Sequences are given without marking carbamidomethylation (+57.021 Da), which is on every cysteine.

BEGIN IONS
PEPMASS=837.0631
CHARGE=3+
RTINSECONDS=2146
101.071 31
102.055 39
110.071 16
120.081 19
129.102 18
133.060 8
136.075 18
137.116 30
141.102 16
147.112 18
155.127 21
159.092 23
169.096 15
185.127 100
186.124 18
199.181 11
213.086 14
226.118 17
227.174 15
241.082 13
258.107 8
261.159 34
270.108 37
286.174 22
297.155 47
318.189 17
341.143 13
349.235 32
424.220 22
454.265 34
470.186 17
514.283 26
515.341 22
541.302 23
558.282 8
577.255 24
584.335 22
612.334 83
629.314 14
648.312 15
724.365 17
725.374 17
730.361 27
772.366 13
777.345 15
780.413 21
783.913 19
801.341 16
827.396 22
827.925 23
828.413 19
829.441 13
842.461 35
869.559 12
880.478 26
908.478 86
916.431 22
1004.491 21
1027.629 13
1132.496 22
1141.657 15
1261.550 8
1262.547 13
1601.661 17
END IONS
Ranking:
  R[+10.0083]SSTVAPAQPDGAESEWTDVETR[+10.0083]: secure
PTMs: a heavy SILAC label on R1 and a heavy SILAC label on R23
Organism: Homo sapiens
Observed mass: 2508.167 Da
Fragment ions: {"imm. Q": 101.071, "imm. E": 102.055, "imm. W": 159.092, "y1": 185.127, "internal GAE": 258.107, "internal PDG": 270.108, "y2": 286.174, "internal PAQ": 297.155, "internal QPD": 341.143, "b4-18": 424.220, "internal PDGAE": 470.186, "y4": 514.283, "b5": 541.302, "a6": 584.335, "b6": 612.334, "y5": 629.314, "y6": 730.361, "b8": 780.413, "y14^2": 801.341, "a9": 880.478, "b9": 908.478, "y7": 916.431, "y9": 1132.496, "y10": 1261.550, "y14": 1601.661}

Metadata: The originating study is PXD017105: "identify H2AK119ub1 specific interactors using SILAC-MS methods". The sample originates from Homo sapiens. Conditions of this sample: strain: HEK293T; material: nuclear extract pull-down; extract: mononucleosome pull-down, in-gel digest; bait: H2AK119ub1 mononucleosome and unmodified H2A mononucleosome mixed. The peptides come from proteins digested with trypsin. Fragment spectra were generated by HCD and measured on Q Exactive.